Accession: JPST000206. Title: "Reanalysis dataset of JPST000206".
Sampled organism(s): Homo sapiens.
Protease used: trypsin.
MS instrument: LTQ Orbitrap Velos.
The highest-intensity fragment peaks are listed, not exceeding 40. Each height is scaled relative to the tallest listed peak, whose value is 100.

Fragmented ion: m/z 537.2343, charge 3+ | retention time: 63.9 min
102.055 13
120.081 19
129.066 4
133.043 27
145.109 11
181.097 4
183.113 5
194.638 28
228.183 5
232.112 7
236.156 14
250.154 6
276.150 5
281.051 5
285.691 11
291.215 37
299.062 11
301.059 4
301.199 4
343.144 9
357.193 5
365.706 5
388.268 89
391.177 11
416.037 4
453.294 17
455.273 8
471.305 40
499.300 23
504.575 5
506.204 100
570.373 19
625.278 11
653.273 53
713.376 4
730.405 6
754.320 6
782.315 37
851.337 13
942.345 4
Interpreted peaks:
y1 +K[iTRAQ4plex] 291.22
y2 +P 388.27
y2²⁺ 194.64
b1 +[iTRAQ4plex]-M 276.15
b2 +D 391.18
b3 +D 506.20
b4 +F 653.27
b5 +E 782.32
b6 +C[Carbamidomethyl] 942.35
y3-H3PO4 471.31
y3-H3PO4²⁺ 236.16
y4-H3PO4 570.37
y4-H3PO4²⁺ 285.69
y5-H3PO4 730.41
y5-H3PO4²⁺ 365.71
a4 625.28
a5 754.32
parent-H3PO4³⁺ 504.58
imm E 102.06
imm F 120.08
imm C(cam) 133.04
whole tag 145.11
Proposed sequence: [iTRAQ4plex]-MDDFEC[Carbamidomethyl]VT[Phospho]PK[iTRAQ4plex]
Posterior probability: 99%
Competing matches: none close
Calculated mass: 1608.6809 Da | Intensity explained: 80% | Bonds covered: 8 of 9 | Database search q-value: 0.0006 | Protein match: Spindle and kinetochore-associated protein 3 (SKA3, Q8IX90) | Order not shown by the fragments: V7-T8